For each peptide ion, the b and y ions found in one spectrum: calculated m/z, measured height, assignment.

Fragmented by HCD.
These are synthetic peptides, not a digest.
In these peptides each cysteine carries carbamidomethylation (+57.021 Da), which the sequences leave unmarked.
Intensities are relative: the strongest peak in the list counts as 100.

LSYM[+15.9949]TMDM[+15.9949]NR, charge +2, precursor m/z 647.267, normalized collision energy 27
175.119 4 y1
201.123 16 b2
289.162 6 y2
364.187 10 b3
436.197 12 y3
465.678 19 y7^2
511.222 13 b4
547.209 81 y8^2
551.224 30 y4
590.725 16 y9^2
612.270 2 b5
682.265 37 y5
783.312 100 y6
858.337 2 b7
930.348 46 y7
1093.411 20 y8
1180.443 14 y9

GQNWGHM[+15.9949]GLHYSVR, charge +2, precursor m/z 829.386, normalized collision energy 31
175.119 43 y1
186.087 59 b2
274.187 15 y2
300.130 48 b3
361.219 41 y3
486.210 6 b4
524.283 50 y4
543.231 7 b5
558.274 24 y9^2
586.785 24 y10^2
661.342 63 y5
679.825 30 y11^2
680.290 37 b6
736.846 22 y12^2
774.426 17 y6
827.325 6 b7
831.447 100 y7
978.483 26 y8
997.431 4 b9
1115.542 6 y9
1172.563 30 y10

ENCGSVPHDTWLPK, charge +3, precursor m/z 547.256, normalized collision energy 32
147.113 5 y1
244.093 5 b2
244.166 45 y2
357.250 3 y3
448.735 19 y7^2
497.261 100 y8^2
543.329 1 y4
546.795 10 y9^2
590.311 7 y10^2
618.822 18 y11^2
644.377 4 y5
698.838 11 y12^2
759.404 10 y6
896.462 6 y7
993.515 26 y8

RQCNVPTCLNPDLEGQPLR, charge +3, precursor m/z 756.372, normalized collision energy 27
175.119 7 y1
285.167 1 b2
329.658 5 b5^2
378.185 2 b6^2
385.256 20 y3
428.708 3 b7^2
445.198 1 b3
508.724 4 b8^2
512.775 45 y9^2
559.241 11 b4
565.266 4 b9^2
569.796 4 y10^2
570.336 24 y5
622.287 5 b10^2
658.309 85 b5
699.378 23 y6
728.327 2 b12^2
755.362 1 b6
756.877 34 y13^2
805.404 8 y14^2
812.462 24 y7
849.390 2 b14^2
856.409 14 b7
927.489 15 y8
1016.440 20 b8
1024.542 100 y9
1129.524 11 b9
1138.585 22 y10
1243.567 34 b10
1251.669 4 y11

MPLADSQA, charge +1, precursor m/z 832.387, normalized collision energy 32
218.114 8 y2
229.101 27 b2
305.146 10 y3
342.185 100 b3
413.222 47 b4
491.210 6 y5
528.249 60 b5
615.281 20 b6
701.346 26 y7
743.339 14 b7

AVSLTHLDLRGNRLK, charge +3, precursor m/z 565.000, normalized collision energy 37
147.113 2 y1
171.113 20 b2
258.145 10 b3
416.298 1 y3
428.777 71 y7^2
486.291 4 y8^2
542.833 9 y9^2
587.362 5 y5
609.336 1 b6
611.362 23 y10^2
661.886 43 y11^2
718.428 17 y12^2
722.420 1 b7
761.944 100 y13^2
811.478 3 y14^2
837.446 5 b8
856.548 9 y7
971.574 1 y8

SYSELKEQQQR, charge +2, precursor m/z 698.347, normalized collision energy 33
175.119 18 y1
251.103 45 b2
303.178 9 y2
338.135 23 b3
408.720 14 y6^2
431.236 14 y3
465.262 27 y7^2
467.177 23 b4
529.783 14 y8^2
559.295 41 y4
573.299 82 y9^2
580.261 9 b5
654.831 18 y10^2
688.337 100 y5
816.432 91 y6
837.399 9 b7
929.516 45 y7
1058.559 18 y8
1145.591 45 y9